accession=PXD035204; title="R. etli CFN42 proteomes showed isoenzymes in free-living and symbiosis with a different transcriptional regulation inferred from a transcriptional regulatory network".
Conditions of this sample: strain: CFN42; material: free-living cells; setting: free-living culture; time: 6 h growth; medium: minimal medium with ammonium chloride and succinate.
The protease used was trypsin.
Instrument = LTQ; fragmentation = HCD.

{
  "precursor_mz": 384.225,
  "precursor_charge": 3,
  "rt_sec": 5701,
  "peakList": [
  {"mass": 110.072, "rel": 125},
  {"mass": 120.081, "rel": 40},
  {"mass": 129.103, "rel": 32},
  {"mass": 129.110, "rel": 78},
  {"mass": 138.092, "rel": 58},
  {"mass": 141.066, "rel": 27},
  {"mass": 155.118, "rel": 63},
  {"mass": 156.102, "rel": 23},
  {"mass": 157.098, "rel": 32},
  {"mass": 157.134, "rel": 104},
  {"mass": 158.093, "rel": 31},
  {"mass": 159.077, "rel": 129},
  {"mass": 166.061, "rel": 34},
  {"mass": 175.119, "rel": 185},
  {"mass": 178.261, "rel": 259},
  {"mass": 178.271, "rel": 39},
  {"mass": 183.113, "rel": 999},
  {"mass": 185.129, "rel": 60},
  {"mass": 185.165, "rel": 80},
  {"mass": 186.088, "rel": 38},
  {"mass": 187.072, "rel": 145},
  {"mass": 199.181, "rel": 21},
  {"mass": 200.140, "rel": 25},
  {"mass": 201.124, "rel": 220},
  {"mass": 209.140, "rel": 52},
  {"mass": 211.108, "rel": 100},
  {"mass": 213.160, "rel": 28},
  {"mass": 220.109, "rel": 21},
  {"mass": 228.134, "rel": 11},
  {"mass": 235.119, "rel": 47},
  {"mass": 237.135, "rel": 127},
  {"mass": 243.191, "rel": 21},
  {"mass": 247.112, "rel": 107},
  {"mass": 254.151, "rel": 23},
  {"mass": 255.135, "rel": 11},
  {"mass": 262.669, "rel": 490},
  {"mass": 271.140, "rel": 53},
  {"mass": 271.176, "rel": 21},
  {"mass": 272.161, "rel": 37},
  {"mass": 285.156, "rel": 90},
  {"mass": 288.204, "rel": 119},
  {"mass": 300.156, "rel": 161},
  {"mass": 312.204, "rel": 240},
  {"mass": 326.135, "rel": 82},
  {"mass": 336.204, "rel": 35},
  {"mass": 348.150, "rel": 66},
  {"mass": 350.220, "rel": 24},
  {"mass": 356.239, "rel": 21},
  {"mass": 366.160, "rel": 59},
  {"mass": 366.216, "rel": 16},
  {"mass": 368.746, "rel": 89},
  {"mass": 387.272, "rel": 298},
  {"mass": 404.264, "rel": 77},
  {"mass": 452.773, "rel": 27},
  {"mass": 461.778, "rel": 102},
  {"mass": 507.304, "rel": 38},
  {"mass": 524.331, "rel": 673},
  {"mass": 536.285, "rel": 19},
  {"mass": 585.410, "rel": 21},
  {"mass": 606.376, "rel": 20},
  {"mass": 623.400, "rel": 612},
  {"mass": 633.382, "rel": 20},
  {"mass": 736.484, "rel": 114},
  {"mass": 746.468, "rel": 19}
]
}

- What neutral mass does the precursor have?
  It comes to 1149.653 Da, via (m/z − 1.00728) × 3.

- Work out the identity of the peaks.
  y1 = 175.119; y2 = 288.204; y3 = 387.272; y4 = 524.331; y4++ = 262.669; y5 = 623.400; y5++ = 312.204; y6 = 736.484; y6++ = 368.746; y7++ = 404.264; y8++ = 461.778; y1-NH3 = 158.093; y2-NH3 = 271.176; y4-NH3 = 507.304; y5-NH3 = 606.376; y8-H2O++ = 452.773; b2-H2O = 211.108; b3-H2O = 326.135; a2 = 201.124; internal-AI-CO = 157.134; internal-DA-CO = 159.077; internal-AI = 185.129; internal-IV-CO = 185.165; internal-DA = 187.072; internal-VH-CO = 209.140; internal-IV = 213.160; internal-VH = 237.135; internal-DAI = 300.156; internal-VHV = 336.204; internal-IVH = 350.220; Imm-H = 110.072

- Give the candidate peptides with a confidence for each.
  EVDAIVHVLR
Estimated confidence: confident, 99%
Not ruled out: none close

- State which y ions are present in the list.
  y1, y2, y3, y4, y5, y6, y7 and y8.